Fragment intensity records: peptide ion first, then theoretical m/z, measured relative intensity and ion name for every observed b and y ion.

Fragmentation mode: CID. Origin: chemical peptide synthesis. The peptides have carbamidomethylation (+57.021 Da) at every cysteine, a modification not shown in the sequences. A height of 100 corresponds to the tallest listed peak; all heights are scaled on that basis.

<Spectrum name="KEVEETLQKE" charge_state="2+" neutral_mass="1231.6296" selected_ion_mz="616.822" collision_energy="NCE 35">
<m_z>258.145 276.155 357.213 358.677 404.214 415.219 479.248 486.256 488.253 517.298 543.295 552.775 716.346 747.388 829.430 876.431 957.489 975.499 1085.584 1104.542</m_z>
<i>12 27 10 3 6 1 2 18 3 10 45 23 12 22 45 24 100 45 13 52</i>
<assignment>"b2" "y2" "b3" "b6^2+" "y3" "b7^2+" "b8^2+" "b4" "y8^2+" "y4" "b9^2+" "y9^2+" "b6" "y6" "b7" "y7" "b8" "y8" "b9" "y9"</assignment>
</Spectrum>

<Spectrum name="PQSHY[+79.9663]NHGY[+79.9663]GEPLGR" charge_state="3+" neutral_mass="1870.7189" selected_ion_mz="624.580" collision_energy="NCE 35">
<m_z>226.119 232.140 313.151 345.224 404.145 442.277 450.210 464.700 472.674 501.185 533.229 571.320 590.251 628.341 651.210 693.239 711.766 715.732 764.258 780.295 807.282 820.800 823.811 849.311 871.371 928.392 944.341 1065.451</m_z>
<i>12 5 4 2 1 67 12 13 20 14 17 5 9 7 4 5 17 40 3 16 12 7 100 6 14 34 9 2</i>
<assignment>"b2" "y2" "b3" "y3" "b6^2+" "y4" "b4" "y8^2+" "b7^2+" "b8^2+" "y9^2+" "y5" "y10^2+" "y6" "b10^2+" "b5" "y11^2+" "b11^2+" "b12^2+" "y12^2+" "b6" "b13^2+" "y13^2+" "b14^2+" "y7" "y8" "b7" "y9"</assignment>
</Spectrum>

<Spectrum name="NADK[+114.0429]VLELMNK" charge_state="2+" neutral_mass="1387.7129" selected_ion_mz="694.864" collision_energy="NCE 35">
<m_z>261.156 301.114 374.207 392.196 442.727 499.269 505.280 543.252 544.810 602.324 621.811 634.323 637.842 642.321 747.407 755.405 846.475 884.447 997.531 1088.613 1128.572 1203.640 1242.615</m_z>
<i>26 7 4 40 3 2 65 17 20 85 10 79 100 38 88 40 59 37 26 17 29 19 17</i>
<assignment>"y2" "b3" "y6^2+" "y3" "b7^2+" "b8^2+" "y4" "b4" "y8^2+" "y9^2+" "b10^2+" "y5" "y10^2+" "b5" "y6" "b6" "y7" "b7" "b8" "y8" "b9" "y9" "b10"</assignment>
</Spectrum>

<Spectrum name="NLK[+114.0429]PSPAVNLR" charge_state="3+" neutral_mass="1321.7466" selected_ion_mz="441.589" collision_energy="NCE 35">
<m_z>175.119 201.627 228.134 251.161 284.166 288.203 327.682 335.206 376.208 378.722 402.246 411.727 427.248 461.261 470.272 501.314 518.283 548.317 567.325 572.352 574.825 604.859 654.357 669.404 822.447</m_z>
<i>2 4 12 3 2 4 6 63 5 1 23 20 100 10 50 26 1 92 3 10 2 5 13 9 2</i>
<assignment>"y1" "y3^2+" "b2" "y4^2+" "b4^2+" "y2" "b5^2+" "y6^2+" "b6^2+" "y7^2+" "y3" "b7^2+" "y8^2+" "b8^2+" "b3" "y4" "b9^2+" "y9^2+" "b4" "y5" "b10^2+" "y10^2+" "b5" "y6" "b7"</assignment>
</Spectrum>

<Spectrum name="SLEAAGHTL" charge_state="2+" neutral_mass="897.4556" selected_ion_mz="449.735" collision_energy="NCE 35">
<m_z>201.123 233.150 249.637 285.156 330.166 349.677 370.208 384.188 401.203 406.219 427.230 472.240 498.267 529.262 569.304 666.321 698.347 767.368</m_z>
<i>56 4 6 13 21 11 7 7 21 14 59 18 34 61 55 5 100 5</i>
<assignment>"b2" "y2" "y5^2+" "y6^2+" "b3" "y7^2+" "y3" "b8^2+" "b4" "y8^2+" "y4" "b5" "y5" "b6" "y6" "b7" "y7" "b8"</assignment>
</Spectrum>

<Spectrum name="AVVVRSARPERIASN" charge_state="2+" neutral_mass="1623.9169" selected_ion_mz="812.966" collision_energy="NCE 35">
<m_z>525.351 533.312 550.794 560.315 611.362 628.845 667.904 689.358 703.423 746.939 777.447 786.410 839.521 936.574 1013.549 1065.616 1100.581</m_z>
<i>25 6 12 44 12 12 12 6 31 75 6 100 12 6 6 56 12</i>
<assignment>"b5" "b10^2+" "y10^2+" "y5" "b11^2+" "y11^2+" "b12^2+" "y6" "b13^2+" "b14^2+" "y14^2+" "y7" "b8" "b9" "y9" "b10" "y10"</assignment>
</Spectrum>

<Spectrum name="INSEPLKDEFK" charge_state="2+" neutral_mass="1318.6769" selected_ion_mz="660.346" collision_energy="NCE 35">
<m_z>228.134 294.181 315.166 391.724 423.224 438.745 444.209 503.266 513.759 538.251 541.262 546.782 587.293 603.804 654.346 666.346 779.430 782.441 876.483 897.468 1005.525 1026.510 1092.557 1173.579 1206.600</m_z>
<i>12 52 6 2 15 11 10 8 1 25 2 42 3 54 2 4 3 4 100 30 11 68 35 17 3</i>
<assignment>"b2" "y2" "b3" "b7^2+" "y3" "y7^2+" "b4" "y8^2+" "b9^2+" "y4" "b5" "y9^2+" "b10^2+" "y10^2+" "b6" "y5" "y6" "b7" "y7" "b8" "y8" "b9" "y9" "b10" "y10"</assignment>
</Spectrum>

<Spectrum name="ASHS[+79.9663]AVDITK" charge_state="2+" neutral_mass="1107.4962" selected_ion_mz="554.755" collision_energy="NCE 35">
<m_z>248.160 296.135 361.245 374.637 407.191 431.179 463.134 475.721 476.271 481.703 519.237 534.171 575.340 633.239 646.377 748.266 813.375 861.350 950.434 962.398</m_z>
<i>12 5 27 2 3 10 4 100 48 5 21 7 9 12 8 16 20 15 2 6</i>
<assignment>"y2" "b3" "y3" "b7^2+" "y7^2+" "b8^2+" "b4" "y8^2+" "y4" "b9^2+" "y9^2+" "b5" "y5" "b6" "y6" "b7" "y7" "b8" "y8" "b9"</assignment>
</Spectrum>

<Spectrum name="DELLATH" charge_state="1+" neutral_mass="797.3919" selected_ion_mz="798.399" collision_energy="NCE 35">
<m_z>245.077 257.124 328.162 358.161 441.246 471.245 542.282 554.330 643.330 683.372</m_z>
<i>18 56 64 53 43 42 48 84 100 58</i>
<assignment>"b2" "y2" "y3" "b3" "y4" "b4" "b5" "y5" "b6" "y6"</assignment>
</Spectrum>

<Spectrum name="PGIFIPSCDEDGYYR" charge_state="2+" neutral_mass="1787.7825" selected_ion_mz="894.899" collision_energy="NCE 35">
<m_z>268.166 415.234 501.246 528.318 558.267 631.243 673.294 687.785 712.403 761.319 802.337 817.861 846.372 872.433 917.364 987.460 1077.394 1164.426 1231.530 1261.479 1374.563 1451.615 1521.631 1614.678</m_z>
<i>3 11 2 17 6 5 2 3 1 2 5 2 2 15 3 3 3 4 5 100 7 1 3 1</i>
<assignment>"b3" "b4" "y3" "b5" "y4" "y10^2+" "y5" "y11^2+" "b7" "y12^2+" "y6" "y13^2+" "y14^2+" "b8" "y7" "b9" "y8" "y9" "b11" "y10" "y11" "b13" "y12" "b14"</assignment>
</Spectrum>